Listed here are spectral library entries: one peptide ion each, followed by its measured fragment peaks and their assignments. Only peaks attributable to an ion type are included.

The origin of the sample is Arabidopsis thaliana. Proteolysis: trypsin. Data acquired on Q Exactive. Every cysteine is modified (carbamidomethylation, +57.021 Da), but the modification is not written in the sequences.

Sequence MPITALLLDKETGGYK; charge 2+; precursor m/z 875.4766
	129.102   99 <y(1)-H2O>
	130.087   17 <y(1)-NH3>
	136.076   70 <imm. Y>
	147.113   34 <y(1)>
	183.149   62 <int PI-CO>
	187.144   25 <int IT-CO>
	197.128   10 <int IT-H2O>
	201.105   35 <a(2)>
	211.143   34 <int PI>
	215.139   22 <int IT>
	229.100   50 <b(2)>
	268.166   12 <int ITA-H2O>
	286.175   42 <int ITA>
	294.181   55 <int PIT-H2O>
	298.212   5 <int ALL>
	312.191   36 <int PIT>
	324.172   5 <b(3)-H2O>
	342.184   87 <b(3)>
	383.229   51 <int PITA>
	399.260   17 <int ITAL>
	424.223   19 <y(4)>
	425.218   11 <b(4)-H2O>
	443.229   20 <b(4)>
	496.255   5 <b(5)-H2O>
	496.313   32 <int PITAL>
	514.268   22 <b(5)>
	525.268   54 <y(5)>
	609.400   5 <int PITALL>
	627.356   5 <b(6)>
	636.297   12 <y(6)-H2O>
	654.310   40 <y(6)>
	782.405   67 <y(7)>
	879.422   11 <y(8)-H2O>
	897.436   55 <y(8)>
	1010.509   92 <y(9)>
	1123.597   100 <y(10)>
	1236.679   55 <y(11)>
	1307.725   47 <y(12)>
	1408.763   75 <y(13)>
	1521.837   11 <y(14)>
Match confidence: very strong

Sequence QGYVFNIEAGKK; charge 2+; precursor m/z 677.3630
	101.072   16 <a(1)>
	102.056   11 <imm. E>
	120.081   63 <imm. F>
	129.066   7 <int AG>
	129.102   100 <y(1)-H2O>
	130.086   23 <y(1)-NH3>
	136.076   65 <imm. Y>
	147.113   32 <y(1)>
	158.092   8 <a(2)>
	168.077   13 <b(2)-H2O>
	186.087   14 <b(2)>
	186.123   12 <int GK>
	228.135   2 <int NI>
	262.117   6 <int FN>
	331.140   9 <b(3)-H2O>
	332.123   10 <b(3)-NH3>
	332.229   4 <y(3)>
	349.150   18 <b(3)>
	403.264   15 <y(4)>
	431.195   3 <b(4)-NH3>
	532.301   6 <y(5)>
	645.384   2 <y(6)>
	668.855   2 <p-NH3++>
	759.439   11 <y(7)>
	906.502   21 <y(8)>
Match confidence: very strong